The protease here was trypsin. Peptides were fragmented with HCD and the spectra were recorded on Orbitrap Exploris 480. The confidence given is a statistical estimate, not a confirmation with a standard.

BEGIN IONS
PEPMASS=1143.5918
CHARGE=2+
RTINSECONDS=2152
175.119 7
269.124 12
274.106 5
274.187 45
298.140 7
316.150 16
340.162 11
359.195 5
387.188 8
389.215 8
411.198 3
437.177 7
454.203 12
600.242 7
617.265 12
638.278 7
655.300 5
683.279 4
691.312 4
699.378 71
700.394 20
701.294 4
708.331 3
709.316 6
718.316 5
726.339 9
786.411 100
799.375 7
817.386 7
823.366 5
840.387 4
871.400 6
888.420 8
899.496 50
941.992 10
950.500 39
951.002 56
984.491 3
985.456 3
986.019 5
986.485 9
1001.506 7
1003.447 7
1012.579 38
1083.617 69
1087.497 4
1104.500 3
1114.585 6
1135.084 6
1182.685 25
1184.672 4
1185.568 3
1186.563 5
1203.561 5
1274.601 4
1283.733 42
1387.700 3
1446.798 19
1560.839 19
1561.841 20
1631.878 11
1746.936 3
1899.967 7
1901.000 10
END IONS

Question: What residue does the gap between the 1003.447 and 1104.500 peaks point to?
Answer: Observed 101.053, residue mass 101.048, matched to threonine (T).

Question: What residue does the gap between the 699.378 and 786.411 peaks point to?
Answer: Difference 87.033, in line with serine (S) (residue mass 87.032).

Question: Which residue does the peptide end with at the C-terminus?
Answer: It is arginine (R).

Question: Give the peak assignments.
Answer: 175.119 -> y1 | 269.124 -> internal PGN | 274.106 -> internal SDA | 274.187 -> y2 | 298.140 -> b3-18 | 316.150 -> b3 | 340.162 -> internal APGN | 359.195 -> a4 | 387.188 -> b4 | 389.215 -> y3 | 454.203 -> internal PGNAN | 617.265 -> internal PGNANY | 638.278 -> b7-17 | 655.300 -> b7 | 699.378 -> y6 | 708.331 -> b8-18 | 709.316 -> b8-17 | 726.339 -> b8 | 786.411 -> y7 | 823.366 -> b9-17 | 840.387 -> b9 | 899.496 -> y8 | 941.992 -> y18-17^2 | 950.500 -> y18^2 | 951.002 -> y18^2 isotope | 986.019 -> y19^2 | 1003.447 -> b10 | 1012.579 -> y9 | 1083.617 -> y10 | 1104.500 -> b11 | 1135.084 -> prec-17^2 | 1182.685 -> y11 | 1203.561 -> b12 | 1274.601 -> b13 | 1283.733 -> y12 | 1446.798 -> y13 | 1560.839 -> y14 | 1561.841 -> y14 isotope | 1631.878 -> y15

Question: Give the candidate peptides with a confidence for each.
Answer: LSDAPGNANYTVALLSPNVDVR
ID confidence: 0.99

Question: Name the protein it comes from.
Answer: TonB-dependent receptor plug (Celly_2339, F0RGV4, Cellulophaga lytica), residues 406 to 427.

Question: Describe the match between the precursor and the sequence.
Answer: The deviation from the calculated m/z of 1143.5899 is +1.7 ppm.

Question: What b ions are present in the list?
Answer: b3, b4, b7, b8, b9, b10, b11, b12 and b13.